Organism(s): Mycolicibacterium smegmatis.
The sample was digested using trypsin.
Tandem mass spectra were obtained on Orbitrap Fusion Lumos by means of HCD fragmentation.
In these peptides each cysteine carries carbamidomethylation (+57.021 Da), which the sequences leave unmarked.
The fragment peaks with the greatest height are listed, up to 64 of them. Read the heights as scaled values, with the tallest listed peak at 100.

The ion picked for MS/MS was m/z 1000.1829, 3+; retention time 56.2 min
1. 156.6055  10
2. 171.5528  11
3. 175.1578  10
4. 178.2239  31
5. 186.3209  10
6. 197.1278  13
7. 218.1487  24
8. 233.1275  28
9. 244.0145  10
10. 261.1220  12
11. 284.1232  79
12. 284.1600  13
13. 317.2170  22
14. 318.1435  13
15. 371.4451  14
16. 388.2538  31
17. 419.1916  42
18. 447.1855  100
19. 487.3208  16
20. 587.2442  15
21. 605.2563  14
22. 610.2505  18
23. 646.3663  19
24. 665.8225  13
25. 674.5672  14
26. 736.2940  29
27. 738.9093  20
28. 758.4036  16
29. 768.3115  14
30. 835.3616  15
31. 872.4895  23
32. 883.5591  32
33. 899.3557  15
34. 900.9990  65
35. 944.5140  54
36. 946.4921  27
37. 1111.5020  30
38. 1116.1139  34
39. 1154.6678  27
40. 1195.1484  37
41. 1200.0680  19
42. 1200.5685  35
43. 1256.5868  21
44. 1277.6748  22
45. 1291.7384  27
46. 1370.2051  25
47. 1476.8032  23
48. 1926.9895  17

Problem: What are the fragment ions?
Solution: {"b4": 447.1855, "internal-PGE": 284.1232, "y19++": 900.9990, "y20++": 944.5140, "a4": 419.1916, "y25++": 1195.1484, "b24++ 13C": 1200.5685, "y23++": 1116.1139, "y9": 883.5591, "y4": 388.2538, "b10": 1111.5020, "a2": 233.1275, "y12": 1154.6678, "y13": 1291.7384, "y2": 218.1487, "y15": 1476.8032, "y18++": 872.4895, "y3": 317.2170, "y15++": 738.9093, "y13++": 646.3663, "b24++": 1200.0680, "b5": 610.2505, "y5": 487.3208, "b8": 899.3557, "internal-PGEYSA": 605.2563, "b7": 768.3115, "b3": 318.1435, "internal-VSP": 284.1600, "internal-PV": 197.1278, "b2": 261.1220}

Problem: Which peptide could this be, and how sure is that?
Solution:
1. YPGEYSAMVLSGPAVNAHDGVSPVLVAVAK - 99%

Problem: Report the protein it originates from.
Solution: Monoacylglycerol lipase (MSMEG_0220, A0QNZ7), residues 124 to 153.

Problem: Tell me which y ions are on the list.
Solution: y2, y3, y4, y5, y9, y12, y13, y15, y18, y19, y20, y23 and y25.

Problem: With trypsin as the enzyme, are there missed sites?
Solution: The peptide contains none.

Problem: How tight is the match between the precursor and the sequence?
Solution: The calculated m/z equals 1000.1829; accordingly, the error equals 0.0 ppm.